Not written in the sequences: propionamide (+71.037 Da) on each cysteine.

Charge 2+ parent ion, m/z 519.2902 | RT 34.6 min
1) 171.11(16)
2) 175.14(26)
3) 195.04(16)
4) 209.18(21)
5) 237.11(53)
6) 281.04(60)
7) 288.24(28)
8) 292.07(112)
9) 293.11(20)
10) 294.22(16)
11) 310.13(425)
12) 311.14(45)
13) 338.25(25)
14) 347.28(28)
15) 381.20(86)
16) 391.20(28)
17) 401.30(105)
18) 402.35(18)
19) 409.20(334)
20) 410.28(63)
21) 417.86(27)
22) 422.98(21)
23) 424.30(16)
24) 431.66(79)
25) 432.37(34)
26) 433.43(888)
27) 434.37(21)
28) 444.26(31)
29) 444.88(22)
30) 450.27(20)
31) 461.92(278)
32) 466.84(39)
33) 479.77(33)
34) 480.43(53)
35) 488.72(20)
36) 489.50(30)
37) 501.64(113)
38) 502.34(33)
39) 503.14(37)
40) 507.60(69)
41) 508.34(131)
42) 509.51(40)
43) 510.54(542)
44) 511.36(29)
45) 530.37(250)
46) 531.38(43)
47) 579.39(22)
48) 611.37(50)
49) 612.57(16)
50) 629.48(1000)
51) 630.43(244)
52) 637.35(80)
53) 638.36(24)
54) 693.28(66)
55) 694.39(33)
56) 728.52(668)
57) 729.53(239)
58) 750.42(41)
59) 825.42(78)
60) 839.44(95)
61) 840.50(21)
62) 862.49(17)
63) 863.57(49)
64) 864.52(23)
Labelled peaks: y5 = 629.48 | y7(2+) = 433.43 | y6 = 728.52 | precursor-H2O(2+) = 510.54 | b3 = 310.13 | b4 = 409.20 | y8(2+) = 461.92 | y4 = 530.37 | y5 13C = 630.43 | y6 13C = 729.53 | b5 = 508.34 | b3-H2O = 292.07 | y3 = 401.30 | a4 = 381.20 | b6 = 637.35 | b4 13C = 410.28 | y5-H2O = 611.37 | b8 = 863.57 | y4 13C = 531.38 | b7 = 750.42 | b5 13C = 509.51 | b4-H2O = 391.20 | y2 = 288.24 | y1 = 175.14 | b6 13C = 638.36 | b8 13C = 864.52 | y3 13C = 402.35 | y5-H2O 13C = 612.57
First choice: DGHVVELLR 99%
Modified residues: none | Mass error: -0.7 ppm | Share of listed intensity explained: 81% | Bonds covered: 8 of 8 | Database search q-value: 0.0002 | Observed mass: 1036.566 Da | Order not fixed by the main ion series: none

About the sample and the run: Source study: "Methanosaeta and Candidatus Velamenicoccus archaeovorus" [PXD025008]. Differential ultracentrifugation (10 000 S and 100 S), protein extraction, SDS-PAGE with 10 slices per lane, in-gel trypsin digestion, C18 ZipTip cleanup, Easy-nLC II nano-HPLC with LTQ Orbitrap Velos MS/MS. Recorded for this sample: run type: fraction series; organism: Methanosaeta and Candidatus Velamenicoccus archaeovorus (enrichment culture); material: cells; medium: methanogenic medium with limonene as carbon source; extract: 10 000 S pellet (10kS cells); fraction: gel slice 04. Proteins were cut into peptides with trypsin. The instrument was LTQ Orbitrap Velos, and the fragmentation method was CID. Fragments were measured at unit resolution, so match them within 0.5 m/z.